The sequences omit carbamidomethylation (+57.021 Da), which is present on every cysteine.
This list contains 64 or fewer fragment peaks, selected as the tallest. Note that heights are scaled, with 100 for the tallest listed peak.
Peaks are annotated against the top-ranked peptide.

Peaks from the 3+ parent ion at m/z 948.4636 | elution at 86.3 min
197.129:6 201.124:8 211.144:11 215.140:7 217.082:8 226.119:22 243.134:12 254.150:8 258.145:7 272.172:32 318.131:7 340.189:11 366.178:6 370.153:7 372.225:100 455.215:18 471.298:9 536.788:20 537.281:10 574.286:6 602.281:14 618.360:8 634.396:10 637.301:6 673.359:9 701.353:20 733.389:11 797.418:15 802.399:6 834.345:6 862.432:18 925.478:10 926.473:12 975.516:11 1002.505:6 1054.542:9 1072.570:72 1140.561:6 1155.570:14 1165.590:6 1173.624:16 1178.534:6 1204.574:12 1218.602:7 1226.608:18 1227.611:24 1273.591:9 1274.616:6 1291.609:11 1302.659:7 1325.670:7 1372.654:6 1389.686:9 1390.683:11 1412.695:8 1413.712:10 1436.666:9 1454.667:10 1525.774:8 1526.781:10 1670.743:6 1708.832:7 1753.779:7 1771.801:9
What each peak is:
197.129	int VP
201.124	int TV
211.144	int PL
215.140	int LE-CO
217.082	int SE
226.119	int PQ
243.134	int LE
254.150	b3-H2O
258.145	y2-NH3
318.131	int SET
340.189	int PLE
372.225	y3
455.215	int PLED
471.298	y4
536.788	y9++
602.281	int PLEDF
618.360	y5
637.301	b12-H2O++
701.353	int PLEDFV
733.389	y6
862.432	y7
975.516	y8
1002.505	b9
1072.570	y9
1173.624	y10
1204.574	b11
1227.611	b12-CH4SO
1273.591	b12-H2O
1291.609	b12
1302.659	y11
1372.654	y12-NH3
1389.686	y12
1390.683	y12 iso1
1436.666	b13-H2O
1454.667	b13
1670.743	b15
1753.779	b16-H2O
1771.801	b16
Peptide candidates: {"IGTVSIFHM[Oxidation]SDSYSETPLEDFVPQK": 0.90}
Formula: C127H191N29O43S
Theoretical neutral mass: 2842.3371 Da
Error: +11.2 ppm
Intensity explained: 69%
Cleavages seen: 13 of 24
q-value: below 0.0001

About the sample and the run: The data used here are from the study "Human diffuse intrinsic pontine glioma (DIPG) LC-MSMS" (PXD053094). The material is from Homo sapiens. Experimental condition: material: anti-Flag immunoprecipitate from whole-cell lysate; extract: Flag affinity pull-down, SDS-PAGE gel bands. Enzyme used for proteolysis: trypsin. Setup: Q Exactive HF, HCD.